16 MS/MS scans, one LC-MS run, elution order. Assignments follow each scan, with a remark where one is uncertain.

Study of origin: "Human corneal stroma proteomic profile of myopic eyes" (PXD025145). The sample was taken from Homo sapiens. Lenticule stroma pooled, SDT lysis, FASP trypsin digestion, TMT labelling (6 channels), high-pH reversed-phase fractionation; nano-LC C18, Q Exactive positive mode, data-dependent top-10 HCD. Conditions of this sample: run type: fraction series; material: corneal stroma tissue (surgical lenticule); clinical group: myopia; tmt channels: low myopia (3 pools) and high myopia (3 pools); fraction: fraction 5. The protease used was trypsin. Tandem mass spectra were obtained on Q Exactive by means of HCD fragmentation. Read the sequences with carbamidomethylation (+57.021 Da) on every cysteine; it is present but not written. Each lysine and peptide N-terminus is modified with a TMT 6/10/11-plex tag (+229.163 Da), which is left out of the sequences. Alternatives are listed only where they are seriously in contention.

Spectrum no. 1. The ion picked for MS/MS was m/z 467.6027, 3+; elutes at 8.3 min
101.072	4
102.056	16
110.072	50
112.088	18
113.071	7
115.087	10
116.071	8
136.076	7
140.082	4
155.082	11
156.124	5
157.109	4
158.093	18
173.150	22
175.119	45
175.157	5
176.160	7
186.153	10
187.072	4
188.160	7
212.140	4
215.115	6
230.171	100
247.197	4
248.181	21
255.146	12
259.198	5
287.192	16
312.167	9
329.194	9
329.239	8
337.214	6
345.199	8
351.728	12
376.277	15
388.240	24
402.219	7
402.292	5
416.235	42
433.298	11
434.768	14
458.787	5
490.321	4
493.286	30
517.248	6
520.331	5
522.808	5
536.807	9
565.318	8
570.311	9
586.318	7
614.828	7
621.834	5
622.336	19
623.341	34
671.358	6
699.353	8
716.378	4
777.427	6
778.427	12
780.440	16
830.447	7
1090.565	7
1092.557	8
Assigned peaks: tag ion (230.171), y1 (175.119), b2 (416.235), y7^2+ (493.286), a2 (388.240), y1-NH3 (158.093), immonium R-NH3 (112.088), immonium E (102.056), b1 (287.192), y2-NH3 (255.146), y3-NH3 (312.167), b6^2+ (536.807), y3 (329.194), b7^2+ (565.318), a1 (259.198), y1-H2O (157.109)
Candidate peptides:
1. GEP(ox)GEKGPR (50%)

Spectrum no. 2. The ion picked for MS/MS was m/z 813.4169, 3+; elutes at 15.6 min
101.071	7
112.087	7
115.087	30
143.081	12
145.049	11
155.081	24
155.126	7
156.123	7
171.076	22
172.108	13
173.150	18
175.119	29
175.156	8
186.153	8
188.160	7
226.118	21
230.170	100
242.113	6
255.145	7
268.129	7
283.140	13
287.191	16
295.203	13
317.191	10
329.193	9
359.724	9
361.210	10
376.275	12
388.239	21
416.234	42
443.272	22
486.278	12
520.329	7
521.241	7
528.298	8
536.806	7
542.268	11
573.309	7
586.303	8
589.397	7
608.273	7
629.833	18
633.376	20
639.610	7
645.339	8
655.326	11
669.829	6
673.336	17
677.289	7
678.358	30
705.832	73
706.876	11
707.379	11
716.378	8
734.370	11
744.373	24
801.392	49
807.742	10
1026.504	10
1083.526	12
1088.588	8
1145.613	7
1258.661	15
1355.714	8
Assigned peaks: tag ion (230.170), b7 (801.392), b2 (416.234), y11^2+ (678.358), y1 (175.119), b6 (744.373), a2 (388.239), internal AGP (226.118), y10^2+ (629.833), b5 (673.336), b1 (287.191), y10 (1258.661), y3^2+ (295.203), internal GPQ (283.140), b10 (1083.526), y12^2+ (706.876), y12^2+ iso1 (707.379), b5-H2O (655.326), b9 (1026.504), precursor-NH3^3+ (807.742), y4^2+ (359.724), a6 (716.378), y8 (1088.588), b4 (586.303), a5 (645.339), y11 (1355.714), y3 (589.397), immonium R-NH3 (112.087), internal GPP(ox) (268.129), immonium Q (101.071), y9^2+ (573.309), y9 (1145.613), internal GPS (242.113)
Candidate peptides:
1. GEP(ox)GSAGPQGPP(ox)GPSGEEGKR (75%)

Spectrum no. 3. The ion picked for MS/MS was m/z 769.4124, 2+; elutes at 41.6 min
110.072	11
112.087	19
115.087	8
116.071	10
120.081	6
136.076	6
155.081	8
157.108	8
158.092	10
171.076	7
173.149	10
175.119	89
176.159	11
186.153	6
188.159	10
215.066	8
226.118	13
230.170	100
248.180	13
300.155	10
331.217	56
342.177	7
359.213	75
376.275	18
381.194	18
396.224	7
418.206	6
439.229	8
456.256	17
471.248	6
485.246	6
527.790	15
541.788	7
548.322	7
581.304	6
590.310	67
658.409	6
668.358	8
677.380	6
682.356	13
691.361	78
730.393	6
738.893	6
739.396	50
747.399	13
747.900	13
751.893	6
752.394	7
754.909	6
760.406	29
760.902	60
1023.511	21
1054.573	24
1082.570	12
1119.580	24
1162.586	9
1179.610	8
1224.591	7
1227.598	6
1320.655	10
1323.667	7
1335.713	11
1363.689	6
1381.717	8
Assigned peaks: no ion series assigned
Candidate peptides: not identified

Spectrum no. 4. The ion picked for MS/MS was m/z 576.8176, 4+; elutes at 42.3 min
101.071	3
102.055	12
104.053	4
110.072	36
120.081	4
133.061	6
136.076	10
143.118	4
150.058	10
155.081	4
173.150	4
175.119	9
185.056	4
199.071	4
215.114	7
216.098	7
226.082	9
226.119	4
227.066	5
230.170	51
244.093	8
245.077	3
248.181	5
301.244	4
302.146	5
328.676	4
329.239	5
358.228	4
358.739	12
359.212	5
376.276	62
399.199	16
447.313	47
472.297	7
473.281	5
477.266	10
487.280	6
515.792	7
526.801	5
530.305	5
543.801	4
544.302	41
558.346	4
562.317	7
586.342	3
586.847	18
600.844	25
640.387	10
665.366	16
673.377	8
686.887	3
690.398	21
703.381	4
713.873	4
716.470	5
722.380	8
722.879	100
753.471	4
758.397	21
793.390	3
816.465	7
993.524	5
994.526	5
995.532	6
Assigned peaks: b9^2+ (722.879), y1 (376.276), tag ion (230.170), y2 (447.313), b6^2+ (544.302), b7^2+ (600.844), b10^2+ (758.397), y4 (690.398), b8^2+ (665.366), immonium E (102.055), b2^2+ (358.739), internal NE-H2O (226.082), internal NE (244.093), y4-NH3 (673.377), internal NE-CO (216.098), b5^2+ (515.792), b4^2+ (487.280), internal ED-H2O (227.066), b2 (716.470), y3-H2O (558.346), b9-H2O^2+ (713.873), internal ED (245.077)
Candidate peptides:
1. KEPCGGLEDAVNEAK (99%)

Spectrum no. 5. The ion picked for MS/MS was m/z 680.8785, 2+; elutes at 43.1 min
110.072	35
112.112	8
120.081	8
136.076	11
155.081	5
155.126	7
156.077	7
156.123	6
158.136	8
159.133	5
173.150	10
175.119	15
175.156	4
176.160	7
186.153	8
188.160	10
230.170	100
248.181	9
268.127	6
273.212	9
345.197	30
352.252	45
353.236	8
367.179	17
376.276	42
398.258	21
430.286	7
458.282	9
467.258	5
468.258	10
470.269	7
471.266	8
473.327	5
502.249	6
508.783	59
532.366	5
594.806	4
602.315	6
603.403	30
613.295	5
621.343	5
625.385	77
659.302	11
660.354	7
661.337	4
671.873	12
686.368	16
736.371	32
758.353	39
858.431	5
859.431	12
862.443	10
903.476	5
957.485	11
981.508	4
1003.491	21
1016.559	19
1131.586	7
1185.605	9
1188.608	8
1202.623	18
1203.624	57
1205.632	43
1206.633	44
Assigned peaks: tag ion (230.170), y7^2+ (508.783), y1 (376.276), b4 (758.353), y4 (603.403), b1 (345.197), y7 (1016.559), precursor-H2O^2+ (671.873), immonium Y (136.076), b2 (458.282), a2 (430.286), y6 (903.476), y3 (532.366), b3 (621.343)
Candidate peptides:
1. DLYDAGVK with a sodium ion in place of a proton (+21.982 Da); the site is not settled (90%)

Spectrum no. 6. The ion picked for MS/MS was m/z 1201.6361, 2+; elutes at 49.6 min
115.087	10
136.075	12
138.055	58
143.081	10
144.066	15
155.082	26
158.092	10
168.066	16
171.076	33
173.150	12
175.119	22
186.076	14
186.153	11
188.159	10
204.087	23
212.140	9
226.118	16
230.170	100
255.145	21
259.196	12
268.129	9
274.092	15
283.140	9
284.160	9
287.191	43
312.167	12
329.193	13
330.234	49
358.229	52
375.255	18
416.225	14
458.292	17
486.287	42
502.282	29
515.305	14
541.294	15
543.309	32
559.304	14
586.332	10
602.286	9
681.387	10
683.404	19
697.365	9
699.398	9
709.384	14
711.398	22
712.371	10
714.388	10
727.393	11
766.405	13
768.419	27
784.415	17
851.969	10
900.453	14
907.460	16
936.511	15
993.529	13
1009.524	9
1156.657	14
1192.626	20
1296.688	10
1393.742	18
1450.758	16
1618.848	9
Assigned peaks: tag ion (230.170), b2 (358.229), a2 (330.234), b1 (287.191), b3 (486.287), internal GP(ox) (171.076), b4 (543.309), internal GP (155.082), y1 (175.119), y2-NH3 (255.145), precursor-H2O^2+ (1192.626), y14 (1393.742), b7 (784.415), a3 (458.292), internal AGP (226.118), y15 (1450.758), b6-H2O (709.384), y4 (416.225), y9 (900.453), b7-H2O (766.405), y3 (329.193), y3-NH3 (312.167), a1 (259.196), b6 (727.393), internal GP(ox)-CO (143.081), y6 (586.332), y13 (1296.688), y1-NH3 (158.092), y7 (714.388), b10 (1009.524), y17 (1618.848), a6 (699.398), internal GPAG (283.140), internal GPP(ox) (268.129), internal P(ox)GL (284.160)
Candidate peptides:
1. GAQGP(ox)AGPAGPP(ox)GLIGEQGISGPR (60%)
2. GAQGPAGPAGP(ox)P(ox)GLIGEQGISGPR (5%)
The fragments leave the site open.

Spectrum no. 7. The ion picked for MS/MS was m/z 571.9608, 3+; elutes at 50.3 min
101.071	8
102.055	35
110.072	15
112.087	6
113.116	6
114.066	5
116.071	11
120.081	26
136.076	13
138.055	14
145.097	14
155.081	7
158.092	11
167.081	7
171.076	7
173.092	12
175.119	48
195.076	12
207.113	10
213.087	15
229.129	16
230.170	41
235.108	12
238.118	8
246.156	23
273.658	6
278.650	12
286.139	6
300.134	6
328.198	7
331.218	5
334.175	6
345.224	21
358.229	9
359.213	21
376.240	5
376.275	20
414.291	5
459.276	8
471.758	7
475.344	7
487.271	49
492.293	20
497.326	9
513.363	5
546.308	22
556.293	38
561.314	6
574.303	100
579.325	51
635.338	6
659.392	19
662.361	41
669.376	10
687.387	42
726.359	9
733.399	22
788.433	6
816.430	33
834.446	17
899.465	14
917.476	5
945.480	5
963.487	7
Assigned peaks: b3 (574.303), y5 (579.325), b2 (487.271), y1 (175.119), b4 (687.387), y6-CH4SO (662.361), tag ion (230.170), b3-H2O (556.293), immonium E (102.055), b5 (816.430), immonium F (120.081), y2 (246.156), y7-CH4SO (733.399), a3 (546.308), y3 (345.224), b1 (359.213), y4 (492.293), a4 (659.392), y8-CH4SO (834.446), y2-NH3 (229.129), internal TA-CO (145.097), b6-H2O (899.465), internal SF (235.108), internal TA (173.092), y1-NH3 (158.092), b4-H2O (669.376), internal SF-CO (207.113), y6 (726.359), a2 (459.276), immonium Q (101.071), y9-CH4SO (963.487), internal TA-H2O (155.081), y3-NH3 (328.198), a5 (788.433), internal SFV (334.175), immonium R-NH3 (112.087), y5-H2O (561.314), b6 (917.476), a1 (331.218)
Candidate peptides:
1. Q(deam)QSLETAM(ox)SFVAR (90%)
2. QQ(deam)SLETAM(ox)SFVAR (10%)
The fragments leave the site open.

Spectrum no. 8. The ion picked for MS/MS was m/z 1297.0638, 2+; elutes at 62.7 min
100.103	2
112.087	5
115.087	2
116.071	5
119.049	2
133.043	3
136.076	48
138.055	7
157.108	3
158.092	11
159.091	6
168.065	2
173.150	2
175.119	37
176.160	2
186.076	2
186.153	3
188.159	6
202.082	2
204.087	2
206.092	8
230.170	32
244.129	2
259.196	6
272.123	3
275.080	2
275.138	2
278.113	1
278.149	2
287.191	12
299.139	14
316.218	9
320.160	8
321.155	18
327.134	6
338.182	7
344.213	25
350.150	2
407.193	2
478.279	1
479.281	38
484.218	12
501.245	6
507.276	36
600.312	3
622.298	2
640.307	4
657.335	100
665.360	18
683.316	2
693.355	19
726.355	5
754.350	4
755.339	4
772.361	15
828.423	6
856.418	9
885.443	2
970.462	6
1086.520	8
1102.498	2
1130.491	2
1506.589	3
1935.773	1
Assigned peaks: y5 (657.335), immonium Y (136.076), a3 (479.281), y1 (175.119), b3 (507.276), tag ion (230.170), b2 (344.213), b4 (693.355), a4 (665.360), y2-NH3 (321.155), y6 (772.361), internal YY-CO (299.139), y3-NH3 (484.218), b1 (287.191), y1-NH3 (158.092), a2 (316.218), b5 (856.418), y9 (1086.520), internal GVY (320.160), y2 (338.182), y3 (501.245), b6 (970.462), a5 (828.423), immonium W (159.091), a1 (259.196), internal YY (327.134), immonium R-NH3 (112.087), y6-NH3 (755.339), y5-NH3 (640.307), internal N(deam)GV (272.123), y1-H2O (157.108), immonium C(cam) (133.043), b10 (1506.589), y4 (600.312), b7 (1130.491), a7 (1102.498), internal NC (275.080), y7 (885.443), internal SN (202.082), internal YW (350.150), internal YN (278.113), b14 (1935.773)
Candidate peptides:
1. GGYWYNCCTDSNLN(deam)GVYYR at M+1 (90%)

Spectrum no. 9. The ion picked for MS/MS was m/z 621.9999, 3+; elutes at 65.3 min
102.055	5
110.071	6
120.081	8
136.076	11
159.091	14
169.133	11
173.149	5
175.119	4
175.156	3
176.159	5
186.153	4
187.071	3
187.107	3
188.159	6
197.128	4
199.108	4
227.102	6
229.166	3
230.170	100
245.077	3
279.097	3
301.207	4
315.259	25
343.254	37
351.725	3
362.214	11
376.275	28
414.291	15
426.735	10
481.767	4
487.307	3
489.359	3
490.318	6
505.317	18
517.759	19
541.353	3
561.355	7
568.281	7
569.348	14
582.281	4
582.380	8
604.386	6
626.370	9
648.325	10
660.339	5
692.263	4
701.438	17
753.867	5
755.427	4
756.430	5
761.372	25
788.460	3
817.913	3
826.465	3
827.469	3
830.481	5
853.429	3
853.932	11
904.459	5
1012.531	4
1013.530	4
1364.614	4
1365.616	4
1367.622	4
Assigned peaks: tag ion (230.170), b1 (343.254), y1 (376.275), a1 (315.259), y11^2+ (761.372), y2 (505.317), y4 (701.438), immonium W (159.091), b3 (569.348), y9^2+ (648.325), y3 (604.386), immonium E (102.055), y5 (830.481), b4 (755.427), internal PEWAAD(na) (692.263), a3 (541.353), y2-H2O (487.307), b5 iso1 (827.469), b5 (826.465)
Candidate peptides:
1. LPEWAADEPVEK with a sodium ion in place of a proton (+21.982 Da) (unlocalised) (90%)

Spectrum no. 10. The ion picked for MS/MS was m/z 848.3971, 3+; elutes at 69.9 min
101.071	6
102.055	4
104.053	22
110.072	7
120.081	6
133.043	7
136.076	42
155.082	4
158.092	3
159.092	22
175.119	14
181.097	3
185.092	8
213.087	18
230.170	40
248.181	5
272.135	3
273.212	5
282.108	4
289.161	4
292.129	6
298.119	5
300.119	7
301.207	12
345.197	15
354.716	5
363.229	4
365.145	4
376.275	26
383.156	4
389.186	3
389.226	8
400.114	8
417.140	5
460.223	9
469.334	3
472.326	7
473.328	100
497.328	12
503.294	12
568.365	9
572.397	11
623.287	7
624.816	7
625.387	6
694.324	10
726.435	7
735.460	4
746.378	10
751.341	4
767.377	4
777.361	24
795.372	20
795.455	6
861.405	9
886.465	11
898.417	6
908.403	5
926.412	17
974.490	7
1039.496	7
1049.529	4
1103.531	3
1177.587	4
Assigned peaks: immonium Y (136.076), tag ion (230.170), b5-H2O (777.361), immonium M (104.053), b5 (795.372), b6 (926.412), b1 (345.197), y1 (175.119), y4 (503.294), b4 (694.324), y6 (746.378), b2 (460.223), y7 (861.405), internal PDS (300.119), b7 (1039.496), y8 (974.490), b3 (623.287), a6 (898.417), immonium Q (101.071), b6-H2O (908.403), immonium E (102.055), y2 (289.161), internal PDS-H2O (282.108), a5 (767.377), y2-NH3 (272.135), y9 (1103.531), y1-NH3 (158.092)
Candidate peptides:
1. N(deam)DYATMLPDSTEIDQDTINR at M+1 (90%)

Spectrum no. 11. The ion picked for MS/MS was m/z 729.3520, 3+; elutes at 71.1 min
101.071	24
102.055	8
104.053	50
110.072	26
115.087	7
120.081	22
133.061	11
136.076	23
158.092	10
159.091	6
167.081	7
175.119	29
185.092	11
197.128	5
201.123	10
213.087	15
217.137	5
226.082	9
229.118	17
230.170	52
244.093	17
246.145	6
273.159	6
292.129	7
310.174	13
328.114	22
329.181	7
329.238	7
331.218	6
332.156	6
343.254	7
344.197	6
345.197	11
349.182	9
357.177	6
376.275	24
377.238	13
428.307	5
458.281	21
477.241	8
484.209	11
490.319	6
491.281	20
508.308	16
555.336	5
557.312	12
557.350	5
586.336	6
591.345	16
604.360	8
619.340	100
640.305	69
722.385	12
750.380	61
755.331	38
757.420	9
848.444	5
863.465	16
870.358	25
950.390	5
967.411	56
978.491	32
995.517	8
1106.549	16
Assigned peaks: b3 (619.340), y5 (640.305), b4 (750.380), y8 (967.411), tag ion (230.170), immonium M (104.053), y6 (755.331), b6 (978.491), y1 (175.119), y7 (870.358), immonium Q (101.071), immonium Y (136.076), internal PN(deam)D (328.114), immonium F (120.081), b2 (491.281), internal LN(deam) (229.118), internal N(deam)Q (244.093), b7 (1106.549), a3 (591.345), b5 (863.465), internal PN(deam) (213.087), b1 (377.238), a4 (722.385), internal PN(deam)-CO (185.092), y8^2+ (484.209), internal LN(deam)-CO (201.123), y1-NH3 (158.092), y3 (349.182), y4 (477.241), internal YQ (292.129), internal LN(deam)Q (357.177), y3-NH3 (332.156), y8-NH3 (950.390)
Candidate peptides:
1. FNQMLN(deam)QIPN(deam)DYQSSR (98%)

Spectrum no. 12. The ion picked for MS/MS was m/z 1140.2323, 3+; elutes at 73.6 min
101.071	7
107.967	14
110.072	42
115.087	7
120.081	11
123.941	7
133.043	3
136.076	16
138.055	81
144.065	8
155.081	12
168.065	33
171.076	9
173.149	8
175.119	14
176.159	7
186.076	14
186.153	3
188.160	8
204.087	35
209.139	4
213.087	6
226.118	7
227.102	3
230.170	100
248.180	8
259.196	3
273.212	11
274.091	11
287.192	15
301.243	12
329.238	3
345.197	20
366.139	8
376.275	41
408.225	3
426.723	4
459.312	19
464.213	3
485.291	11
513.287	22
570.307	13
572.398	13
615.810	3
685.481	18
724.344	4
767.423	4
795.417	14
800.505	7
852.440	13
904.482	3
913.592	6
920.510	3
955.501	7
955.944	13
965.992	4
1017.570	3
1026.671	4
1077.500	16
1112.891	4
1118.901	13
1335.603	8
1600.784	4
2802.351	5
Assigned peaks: tag ion (230.170), immonium H (110.072), y1 (376.275), b3 (513.287), y2-CH4SO (459.312), y4-CH4SO (685.481), b1 (287.192), b6 (795.417), b18^2+ (955.944), b7 (852.440), precursor-CH4SO^3+ (1118.901), b4 (570.307), y3-CH4SO (572.398), a3 (485.291), b24^2+ (1335.603), immonium Q (101.071), y5-CH4SO (800.505), y6-CH4SO (913.592), a6 (767.423), y7-CH4SO (1026.671), a1 (259.196), immonium C(cam) (133.043)
Candidate peptides:
1. GPEGPQGPPGHQGPPGPDECEILDIIM(ox)K with a sodium ion in place of a proton (+21.982 Da) (unlocalised) (40%)

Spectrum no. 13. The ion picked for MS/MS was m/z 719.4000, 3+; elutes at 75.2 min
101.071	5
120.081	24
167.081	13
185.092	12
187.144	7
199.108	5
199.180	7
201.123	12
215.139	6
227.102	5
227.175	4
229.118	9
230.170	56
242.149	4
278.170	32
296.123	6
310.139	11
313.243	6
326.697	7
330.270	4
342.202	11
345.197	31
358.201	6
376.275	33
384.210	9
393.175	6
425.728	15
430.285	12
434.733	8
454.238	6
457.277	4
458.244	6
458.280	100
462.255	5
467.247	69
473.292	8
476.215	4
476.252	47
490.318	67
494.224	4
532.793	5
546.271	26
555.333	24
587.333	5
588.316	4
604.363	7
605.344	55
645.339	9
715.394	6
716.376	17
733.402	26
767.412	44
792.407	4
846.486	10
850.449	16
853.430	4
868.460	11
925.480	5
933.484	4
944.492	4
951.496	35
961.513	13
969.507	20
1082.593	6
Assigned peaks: b2 (458.280), y2 (490.318), tag ion (230.170), y3 (605.344), b5 (767.412), b7-H2O (951.496), y1 (376.275), b1 (345.197), y4 (733.402), b3 (555.333), b7 (969.507), y4-NH3 (716.376), b6-H2O (850.449), y6 (961.513), internal LD-CO (201.123), a2 (430.285), b6 (868.460), internal PPD (310.139), internal LLD (342.202), y5 (846.486), internal LD (229.118), y2-NH3 (473.292), internal LL-CO (199.180), internal TL-CO (187.144), y4-H2O (715.394), internal TL (215.139), b8 (1082.593), immonium Q (101.071), y3-H2O (587.333), y6-NH3 (944.492), internal LQ (242.149), internal LL (227.175), y3-NH3 (588.316)
Candidate peptides:
1. DLPPDTTLLDLQN(deam)NK (99%)

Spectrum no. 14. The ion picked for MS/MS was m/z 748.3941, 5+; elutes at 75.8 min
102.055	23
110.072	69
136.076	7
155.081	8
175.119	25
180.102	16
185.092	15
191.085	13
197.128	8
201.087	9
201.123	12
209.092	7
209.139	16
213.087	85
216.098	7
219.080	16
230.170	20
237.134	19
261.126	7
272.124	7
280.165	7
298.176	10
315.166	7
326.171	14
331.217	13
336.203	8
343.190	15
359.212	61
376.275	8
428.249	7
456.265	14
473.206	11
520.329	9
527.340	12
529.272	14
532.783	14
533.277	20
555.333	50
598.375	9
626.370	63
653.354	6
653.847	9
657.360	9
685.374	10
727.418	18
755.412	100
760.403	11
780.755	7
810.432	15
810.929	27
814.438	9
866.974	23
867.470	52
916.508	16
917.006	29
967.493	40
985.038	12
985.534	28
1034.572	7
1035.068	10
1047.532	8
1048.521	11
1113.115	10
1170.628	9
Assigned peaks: b5 (755.412), internal PD (213.087), immonium H (110.072), b4 (626.370), b1 (359.212), y15^2+ (867.470), b3 (555.333), b7 (967.493), y16^2+ (917.006), y17^2+ (985.534), y14^2+ (810.929), y1 (175.119), immonium E (102.055), y9^2+ (533.277), tag ion (230.170), internal VH (237.134), a5 (727.418), internal VH-CO (209.139), internal M(ox)A (219.080), internal PD-CO (185.092), y5^2+ (343.190), internal PDI (326.171), b2 (456.265), y4 (529.272), internal M(ox)A-CO (191.085), a1 (331.217), a3 (527.340), internal PDIM(ox) (473.206), y9-NH3 (1048.521), y13^2+ (760.403), y18^2+ (1035.068), y20^2+ (1113.115), y5 (685.374), y17^3+ (657.360), internal AE (201.087), a4 (598.375), y11^2+ (653.847), internal PV (197.128), y9-H2O (1047.532), internal VVH (336.203), internal TNV (315.166), internal IM(ox) (261.126), internal VITN (428.249), internal TN (216.098)
Candidate peptides:
1. EPVAEPDIM(ox)ATNGVVHVITNVLQPPAN(deam)RPQER (98%)

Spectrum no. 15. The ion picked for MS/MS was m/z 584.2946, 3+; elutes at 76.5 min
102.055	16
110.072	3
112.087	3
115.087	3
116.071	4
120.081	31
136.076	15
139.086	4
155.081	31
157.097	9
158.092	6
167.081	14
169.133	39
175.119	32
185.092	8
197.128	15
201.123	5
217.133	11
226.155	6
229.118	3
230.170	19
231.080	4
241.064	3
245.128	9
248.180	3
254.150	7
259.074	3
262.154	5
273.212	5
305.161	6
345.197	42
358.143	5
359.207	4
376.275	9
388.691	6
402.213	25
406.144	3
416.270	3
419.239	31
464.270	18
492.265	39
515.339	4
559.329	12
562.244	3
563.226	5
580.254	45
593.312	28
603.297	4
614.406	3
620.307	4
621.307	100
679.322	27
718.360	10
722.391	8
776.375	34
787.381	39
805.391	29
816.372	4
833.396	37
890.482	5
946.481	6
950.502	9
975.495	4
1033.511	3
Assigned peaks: no ion series assigned
Candidate peptides: unidentified

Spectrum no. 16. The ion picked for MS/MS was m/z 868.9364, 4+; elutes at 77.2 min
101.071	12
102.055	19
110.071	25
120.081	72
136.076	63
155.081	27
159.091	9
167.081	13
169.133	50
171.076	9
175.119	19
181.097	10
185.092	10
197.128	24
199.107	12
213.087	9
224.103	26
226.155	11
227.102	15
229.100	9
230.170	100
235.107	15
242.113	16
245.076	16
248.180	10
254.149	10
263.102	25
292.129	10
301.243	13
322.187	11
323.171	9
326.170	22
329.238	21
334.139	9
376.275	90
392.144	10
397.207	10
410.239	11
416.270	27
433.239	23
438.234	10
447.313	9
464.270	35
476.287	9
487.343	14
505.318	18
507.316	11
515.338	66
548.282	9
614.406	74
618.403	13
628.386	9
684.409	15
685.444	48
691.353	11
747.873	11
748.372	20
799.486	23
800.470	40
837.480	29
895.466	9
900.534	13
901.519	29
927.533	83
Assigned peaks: tag ion (230.170), y1 (376.275), y6-CH4SO (927.533), b4 (614.406), immonium F (120.081), b3 (515.338), immonium Y (136.076), b5 (685.444), b2 (416.270), internal PSG-H2O (224.103), b6 (799.486), internal PVE (326.170), b1 (329.238), immonium E (102.055), y2 (505.318), internal PSG (242.113), a3 (487.343), a1 (301.243), y3 (618.403), b7 (900.534), immonium Q (101.071), internal GPV (254.149), internal FDE (392.144), internal PVEA (397.207), internal PSGPV (438.234), internal AFD (334.139)
Candidate peptides:
1. VSVVANTPSGPVEAFDFDEYQPEM(ox)LEK (25%)